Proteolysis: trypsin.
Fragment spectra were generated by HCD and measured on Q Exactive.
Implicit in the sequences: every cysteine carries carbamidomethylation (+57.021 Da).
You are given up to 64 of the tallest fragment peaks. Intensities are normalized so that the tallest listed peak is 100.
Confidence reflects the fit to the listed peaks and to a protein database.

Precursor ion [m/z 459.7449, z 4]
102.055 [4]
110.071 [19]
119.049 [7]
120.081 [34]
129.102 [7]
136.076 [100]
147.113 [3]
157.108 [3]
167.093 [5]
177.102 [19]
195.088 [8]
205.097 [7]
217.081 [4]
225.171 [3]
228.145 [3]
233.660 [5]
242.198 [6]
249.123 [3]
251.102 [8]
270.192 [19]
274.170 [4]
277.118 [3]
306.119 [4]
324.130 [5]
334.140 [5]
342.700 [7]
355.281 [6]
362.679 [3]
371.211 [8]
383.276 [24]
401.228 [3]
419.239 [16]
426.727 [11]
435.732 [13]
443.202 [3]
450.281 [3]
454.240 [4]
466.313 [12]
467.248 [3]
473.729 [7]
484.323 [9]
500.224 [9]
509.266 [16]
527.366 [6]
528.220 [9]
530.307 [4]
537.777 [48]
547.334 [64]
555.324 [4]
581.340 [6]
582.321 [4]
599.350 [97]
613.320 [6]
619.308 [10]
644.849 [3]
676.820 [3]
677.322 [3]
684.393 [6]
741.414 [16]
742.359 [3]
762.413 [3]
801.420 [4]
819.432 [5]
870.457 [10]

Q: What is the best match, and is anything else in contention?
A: {"RILTDYGFEGHPFRK": "near certain"}

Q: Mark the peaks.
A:
147.113	y1 +K
450.281	y3 +FR
547.334	y4 +P
274.170	y4++
684.393	y5 +H
342.700	y5++
741.414	y6 +G
371.211	y6++
870.457	y7 +E
435.732	y7++
509.266	y8++ +F
537.777	y9++ +G
619.308	y10++ +Y
676.820	y11++ +D
270.192	b2 +RI
383.276	b3 +L
484.323	b4 +T
599.350	b5 +D
762.413	b6 +Y
819.432	b7 +G
129.102	y1-H2O
530.307	y4-NH3
426.727	y7-H2O++
466.313	b4-H2O
233.660	b4-H2O++
581.340	b5-H2O
582.321	b5-NH3
801.420	b7-H2O
242.198	a2
355.281	a3
167.093	internal GH-CO
177.102	internal GF-CO
195.088	internal GH
205.097	internal GF
217.081	internal TD
249.123	internal FE-CO
277.118	internal FE
306.119	internal EGH-H2O
324.130	internal EGH
334.140	internal GFE
401.228	internal PFR
102.055	immonium E
110.071	immonium H
120.081	immonium F
136.076	immonium Y
677.322	y11++ M+1

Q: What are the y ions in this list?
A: y1, y3, y4, y5, y6, y7, y8, y9, y10 and y11.

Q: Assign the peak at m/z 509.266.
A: The annotation at m/z 509.266 is y8++, which stands for the last 8 residues (FEGHPFRK), charge 2+.